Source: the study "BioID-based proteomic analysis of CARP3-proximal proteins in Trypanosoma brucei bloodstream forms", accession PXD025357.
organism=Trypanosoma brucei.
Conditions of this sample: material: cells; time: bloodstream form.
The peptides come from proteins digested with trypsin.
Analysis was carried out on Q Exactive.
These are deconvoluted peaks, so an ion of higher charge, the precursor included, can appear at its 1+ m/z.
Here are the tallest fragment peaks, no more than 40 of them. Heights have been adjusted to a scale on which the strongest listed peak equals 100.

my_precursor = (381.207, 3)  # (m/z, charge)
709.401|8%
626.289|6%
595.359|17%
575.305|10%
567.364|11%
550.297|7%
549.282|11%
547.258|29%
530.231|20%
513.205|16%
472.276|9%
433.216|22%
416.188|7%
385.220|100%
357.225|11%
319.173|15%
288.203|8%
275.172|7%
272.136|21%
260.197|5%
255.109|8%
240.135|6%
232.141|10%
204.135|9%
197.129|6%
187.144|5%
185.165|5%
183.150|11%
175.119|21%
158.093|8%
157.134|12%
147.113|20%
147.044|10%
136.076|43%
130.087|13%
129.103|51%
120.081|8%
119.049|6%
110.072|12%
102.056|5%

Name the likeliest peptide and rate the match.
DRLPLNNSGR (confidence 99%)

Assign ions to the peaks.
b3 385.220 | y5 547.258 | y4 433.216 | y1 175.119 | b2 272.136 | y5-17 530.231 | b5 595.359 | y3 319.173 | a3 357.225 | a5 567.364 | y2 232.141 | b6 709.401 | b2-17 255.109 | y1-17 158.093 | y4-17 416.188